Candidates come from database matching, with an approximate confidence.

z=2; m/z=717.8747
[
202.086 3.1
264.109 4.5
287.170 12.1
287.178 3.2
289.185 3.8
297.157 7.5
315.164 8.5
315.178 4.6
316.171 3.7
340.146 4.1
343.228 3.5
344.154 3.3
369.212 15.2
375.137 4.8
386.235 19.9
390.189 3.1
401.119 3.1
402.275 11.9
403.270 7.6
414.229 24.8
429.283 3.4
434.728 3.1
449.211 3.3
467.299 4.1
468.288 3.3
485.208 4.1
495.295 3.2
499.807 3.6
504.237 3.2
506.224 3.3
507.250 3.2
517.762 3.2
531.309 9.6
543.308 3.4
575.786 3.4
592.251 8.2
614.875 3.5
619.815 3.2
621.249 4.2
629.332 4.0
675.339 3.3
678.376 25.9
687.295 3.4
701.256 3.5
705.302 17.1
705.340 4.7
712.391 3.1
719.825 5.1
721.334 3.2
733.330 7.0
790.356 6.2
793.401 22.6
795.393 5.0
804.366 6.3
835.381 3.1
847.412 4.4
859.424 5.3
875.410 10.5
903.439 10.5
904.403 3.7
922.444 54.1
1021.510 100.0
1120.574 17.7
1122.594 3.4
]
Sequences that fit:
- GGSLVVEDFEIAAK, 99%
PTMs: none; Formula: C64H103N15O22; Monoisotopic mass: 1433.7402 Da; Precursor error: -3.7 ppm; Share of listed intensity explained: 55%; Backbone bonds with an ion: 7 of 13; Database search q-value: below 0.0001; Protein: nucleoside diphosphate phosphatase (ENTPD6, A0A3Q1LYA9); Taxon: Bos taurus
Peak identities: a4 = 287.170, y3 = 289.185, b4-H2O = 297.157, b4 = 315.164, a5 = 386.235, b5 = 414.229, y5 = 531.309, y6 = 678.376, y7 = 793.401, y8 = 922.444, y9 = 1021.510, y10 = 1120.574

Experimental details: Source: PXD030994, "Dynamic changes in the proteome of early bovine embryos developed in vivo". Sample: Bos taurus. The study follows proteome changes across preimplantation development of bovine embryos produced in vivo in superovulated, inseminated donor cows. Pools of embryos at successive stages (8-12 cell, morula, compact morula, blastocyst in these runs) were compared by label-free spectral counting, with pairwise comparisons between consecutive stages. Experimental condition: strain: Holstein (donor dams); material: pooled embryos; setting: developed in vivo; time: blastocyst. For digestion, trypsin was used. The mass spectrometer used for acquisition was timsTOF Pro.